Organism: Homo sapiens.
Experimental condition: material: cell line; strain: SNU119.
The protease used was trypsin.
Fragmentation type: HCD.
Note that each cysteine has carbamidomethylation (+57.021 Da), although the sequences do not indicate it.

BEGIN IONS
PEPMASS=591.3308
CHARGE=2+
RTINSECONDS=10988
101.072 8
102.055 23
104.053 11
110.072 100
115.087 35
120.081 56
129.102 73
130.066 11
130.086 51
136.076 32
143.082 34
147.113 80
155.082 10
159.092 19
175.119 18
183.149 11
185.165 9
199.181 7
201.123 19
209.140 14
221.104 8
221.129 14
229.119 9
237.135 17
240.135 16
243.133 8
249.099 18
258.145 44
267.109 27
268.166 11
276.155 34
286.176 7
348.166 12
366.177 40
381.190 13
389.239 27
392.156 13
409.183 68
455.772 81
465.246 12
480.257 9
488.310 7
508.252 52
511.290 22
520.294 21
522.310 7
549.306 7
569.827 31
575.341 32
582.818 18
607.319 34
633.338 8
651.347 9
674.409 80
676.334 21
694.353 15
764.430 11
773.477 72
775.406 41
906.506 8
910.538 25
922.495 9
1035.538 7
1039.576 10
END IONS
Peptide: [Carbamyl]-VEHVVSVLEK, probability 99%
Modifications: carbamylation on the N-terminus; Molecular formula: C52H88N14O17; Theoretical neutral mass: 1180.6452 Da; Backbone bonds with an ion: 9 of 9; Source protein: UDP-glucose:glycoprotein glucosyltransferase 1 (UGGT1, Q9NYU2); Taxon: Homo sapiens; Observed mass: 1180.647 Da
Peaks accounted for:
- 102.055: immonium E
- 110.072: immonium H
- 115.087: a1
- 129.102: y1-18
- 130.086: y1-17
- 143.082: b1
- 147.113: y1
- 209.140: HV-28 internal
- 237.135: HV internal
- 243.133: LE internal
- 249.099: EH-18 internal
- 258.145: y2-18
- 267.109: EH internal
- 268.166: VVS-18 internal
- 276.155: y2
- 286.176: VVS internal
- 348.166: EHV-18 internal
- 366.177: EHV internal
- 381.190: a3
- 389.239: y3
- 409.183: b3
- 455.772: y8^2
- 465.246: EHVV internal
- 480.257: a4
- 488.310: y4
- 508.252: b4
- 511.290: y9-18^2
- 520.294: y9^2
- 575.341: y5
- 582.818: parent-17^2
- 607.319: b5
- 674.409: y6
- 694.353: b6
- 773.477: y7
- 775.406: b7-18
- 906.506: b8
- 910.538: y8
- 1035.538: b9
- 1039.576: y9